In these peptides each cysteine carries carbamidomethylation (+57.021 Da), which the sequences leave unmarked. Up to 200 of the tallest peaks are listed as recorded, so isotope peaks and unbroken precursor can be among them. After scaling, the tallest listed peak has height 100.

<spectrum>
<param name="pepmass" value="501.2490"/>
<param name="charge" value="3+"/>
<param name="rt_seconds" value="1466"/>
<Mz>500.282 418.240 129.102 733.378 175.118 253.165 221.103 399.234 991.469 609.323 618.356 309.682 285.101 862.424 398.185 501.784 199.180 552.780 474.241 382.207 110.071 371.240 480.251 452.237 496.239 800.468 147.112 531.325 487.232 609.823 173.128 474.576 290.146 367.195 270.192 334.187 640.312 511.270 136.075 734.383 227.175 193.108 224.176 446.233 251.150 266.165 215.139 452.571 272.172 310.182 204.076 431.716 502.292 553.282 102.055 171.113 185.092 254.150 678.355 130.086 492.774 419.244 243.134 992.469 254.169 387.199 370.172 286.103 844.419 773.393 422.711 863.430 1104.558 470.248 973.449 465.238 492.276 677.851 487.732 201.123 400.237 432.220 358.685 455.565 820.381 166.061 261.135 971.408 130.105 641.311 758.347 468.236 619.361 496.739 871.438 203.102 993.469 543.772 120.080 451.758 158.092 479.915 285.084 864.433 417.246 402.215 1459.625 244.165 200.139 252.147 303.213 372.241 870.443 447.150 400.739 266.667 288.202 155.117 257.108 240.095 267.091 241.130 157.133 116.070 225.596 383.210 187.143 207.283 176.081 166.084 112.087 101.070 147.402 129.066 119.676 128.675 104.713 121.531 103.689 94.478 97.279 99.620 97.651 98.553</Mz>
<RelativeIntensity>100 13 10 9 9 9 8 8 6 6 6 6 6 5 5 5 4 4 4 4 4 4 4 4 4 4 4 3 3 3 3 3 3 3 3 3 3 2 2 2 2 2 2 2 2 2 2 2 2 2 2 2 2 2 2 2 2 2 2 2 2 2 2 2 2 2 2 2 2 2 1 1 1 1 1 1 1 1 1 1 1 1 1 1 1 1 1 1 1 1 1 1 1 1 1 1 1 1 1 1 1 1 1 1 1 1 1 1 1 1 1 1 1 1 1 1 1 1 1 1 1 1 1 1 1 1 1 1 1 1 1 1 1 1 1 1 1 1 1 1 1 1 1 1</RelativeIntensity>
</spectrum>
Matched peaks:
102.06  immonium E
110.07  immonium H
112.09  immonium R-NH3
158.09  y1-NH3
173.13  int SI-CO
175.12  y1
199.18  int LL-CO
201.12  int SI
215.14  int LE-CO
221.10  b2-CH4SO
227.18  int LL
243.13  int LE
251.15  int HL
257.11  a2
266.17  y4++
266.67  y4++ isotope
267.09  b2-H2O
285.10  b2
286.10  b2 isotope
290.15  y2
309.68  y5++
310.18  y5++ isotope
334.19  b3-CH4SO
358.69  y6-NH3++
367.20  y6++
398.19  b3
418.24  y3
419.24  y3 isotope
422.71  y7-H2O++
431.72  y7++
432.22  y7++ isotope
452.24  y11+++
452.57  y11+++ isotope
479.92  parent-CH4SO+++
487.23  y8-H2O++
487.73  y8-H2O++ isotope
496.24  y8++
496.74  y8++ isotope
511.27  b4
531.33  y4
543.77  y9-H2O++
552.78  y9++
553.28  y9++ isotope
609.32  y10++
609.82  y10++ isotope
618.36  y5
619.36  y5 isotope
640.31  b5
641.31  b5 isotope
677.85  y11++
678.36  y11++ isotope
733.38  y6
734.38  y6 isotope
820.38  b7-CH4SO
844.42  y7-H2O
862.42  y7
863.43  y7 isotope
864.43  y7 2nd isotope
971.41  b8
973.45  y8-H2O
991.47  y8
992.47  y8 isotope
993.47  y8 2nd isotope
1104.56  y9
Top candidate: M(ox)HLLEEDSIKDR, probability 99%
Elemental formula: C62H104N18O23S
Precursor mass error: +0.6 ppm
Share of listed intensity explained: 44%
Bond coverage: 11 of 11
Measured neutral mass: 1500.725 Da
Order not fixed by the main ion series: none

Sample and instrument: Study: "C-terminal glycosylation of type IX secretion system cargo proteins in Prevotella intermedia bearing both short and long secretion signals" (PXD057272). The sample was obtained from Prevotella intermedia ATCC 25611 = DSM 20706. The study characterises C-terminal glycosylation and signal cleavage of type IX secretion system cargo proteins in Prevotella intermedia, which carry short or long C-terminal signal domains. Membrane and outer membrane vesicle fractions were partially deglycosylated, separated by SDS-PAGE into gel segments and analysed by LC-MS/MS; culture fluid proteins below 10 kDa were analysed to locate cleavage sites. Sample conditions: strain: ATCC 25611; medium: brain-heart infusion and tryptic soy broth with hemin, vitamin K and cysteine; time: 24 h growth. Digested with trypsin. Acquisition instrument: Orbitrap Fusion Lumos.